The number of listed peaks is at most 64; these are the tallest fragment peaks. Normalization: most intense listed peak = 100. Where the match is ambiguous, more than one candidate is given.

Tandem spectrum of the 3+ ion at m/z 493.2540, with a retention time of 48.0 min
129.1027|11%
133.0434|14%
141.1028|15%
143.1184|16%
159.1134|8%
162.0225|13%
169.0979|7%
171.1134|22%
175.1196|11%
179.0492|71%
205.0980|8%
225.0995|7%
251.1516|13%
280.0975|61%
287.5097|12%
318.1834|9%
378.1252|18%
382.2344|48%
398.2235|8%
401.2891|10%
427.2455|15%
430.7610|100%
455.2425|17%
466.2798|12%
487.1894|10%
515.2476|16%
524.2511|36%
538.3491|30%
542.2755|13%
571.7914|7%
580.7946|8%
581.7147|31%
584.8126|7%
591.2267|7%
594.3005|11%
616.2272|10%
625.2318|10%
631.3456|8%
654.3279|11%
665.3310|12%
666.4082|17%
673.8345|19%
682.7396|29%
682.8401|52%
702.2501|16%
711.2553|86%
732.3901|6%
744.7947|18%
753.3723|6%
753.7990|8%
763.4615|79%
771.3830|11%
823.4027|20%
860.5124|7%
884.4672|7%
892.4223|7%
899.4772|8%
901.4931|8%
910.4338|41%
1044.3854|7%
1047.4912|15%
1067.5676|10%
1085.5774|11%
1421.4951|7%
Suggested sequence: LGFLHSGTAKSVTC[Carbamidomethyl] (firm, 99%)
Modifications: carbamidomethylation on C14
Chemical formula: C64H104N18O20S
Calculated monoisotopic mass: 1476.7395 Da
Mass error: +0.5 ppm
Bond coverage: 10 of 13
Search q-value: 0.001
Precursor neutral mass: 1476.740 Da
Specificity: one end was not made by the enzyme
Residues whose order the peaks leave open: G7-T8, K10-V12
Matched peaks: imm. C(cam) = 133.0434, a2 = 143.1184, b2 = 171.1134, y1 = 179.0492, y2 = 280.0975, b3 = 318.1834, internal-FLH = 398.2235, internal-GFLH = 455.2425, y10-H2O²⁺ = 515.2476, y10²⁺ = 524.2511, y11-H2O²⁺ = 571.7914, y11²⁺ = 580.7946, y5 = 594.3005, y12²⁺ = 654.3279, y6 = 665.3310, y13-H2O²⁺ = 673.8345, y13²⁺ = 682.8401, y8 = 823.4027, b9 = 884.4672, y9-H2O = 892.4223, y9 = 910.4338, y10 = 1047.4912

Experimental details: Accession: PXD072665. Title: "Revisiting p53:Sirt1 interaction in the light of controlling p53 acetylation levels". Species of origin: Homo sapiens. Recombinant proteins cross-linked with DSBU (50-fold excess, 4 °C, 60 min) or incubated with NAD+; digested with trypsin/AspN or ArgC; nano-LC C18 120 min gradient; timsTOF Pro DDA-PASEF. Conditions of this sample: material: recombinant acetylated p53 with Sirt1; genotype: p53 wild type (tetrameric), acetylated by p300; treatment: Sirt1 deacetylation with NAD+; time: 0 min after Sirt1 addition; extract: ArgC digest. The enzyme used for digestion was trypsin. Ions fragmented via HCD.